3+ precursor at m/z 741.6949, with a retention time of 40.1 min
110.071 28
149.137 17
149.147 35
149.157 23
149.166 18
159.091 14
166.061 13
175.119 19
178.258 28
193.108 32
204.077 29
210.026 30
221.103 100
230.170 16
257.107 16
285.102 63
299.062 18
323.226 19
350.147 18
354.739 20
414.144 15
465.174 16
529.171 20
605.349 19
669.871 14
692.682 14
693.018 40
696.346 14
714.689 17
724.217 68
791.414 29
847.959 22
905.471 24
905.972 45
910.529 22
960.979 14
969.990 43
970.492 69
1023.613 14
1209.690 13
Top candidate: M[Oxidation]HEDINEEWISDK[TMTpro]TR (75%); alternatively MH[Oxidation]EDINEEWISDK[TMTpro]TR (25%)
Protein: NADH-ubiquinone oxidoreductase 75 kDa subunit, mitochondrial (Ndufs1, Q91VD9)
Protein positions: 277-291
Protein's organism: Mus musculus
Fragment matches for the first candidate:
110.071 28 imm. H
149.137 17 ?
149.147 35 ?
149.157 23 ?
149.166 18 ?
159.091 14 imm. W
166.061 13 ?
175.119 19 y1
178.258 28 ?
193.108 32 ?
204.077 29 ?
210.026 30 ?
221.103 100 b2-CH4SO
230.170 16 ?
257.107 16 a2
285.102 63 b2
299.062 18 ?
323.226 19 ?
350.147 18 b3-CH4SO
354.739 20 y3 2+
414.144 15 b3
465.174 16 b4-CH4SO
529.171 20 b4
605.349 19 y7 2+
669.871 14 y8 2+
692.682 14 y14 3+
693.018 40 ?
696.346 14 ?
714.689 17 ?
724.217 68 ?
791.414 29 y10 2+
847.959 22 y11 2+
905.471 24 y12 2+
905.972 45 y12 2+ M+1
910.529 22 y5
960.979 14 y13-H2O 2+
969.990 43 y13 2+
970.492 69 y13 2+ M+1
1023.613 14 y6
1209.690 13 y7

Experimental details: Sample source (organism): Mus musculus. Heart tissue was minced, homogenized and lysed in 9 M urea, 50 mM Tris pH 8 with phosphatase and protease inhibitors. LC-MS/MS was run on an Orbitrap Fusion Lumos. The sample: material: heart. Peptides were generated by digestion with trypsin. Mass spectrometer Orbitrap Fusion Lumos, fragmentation HCD.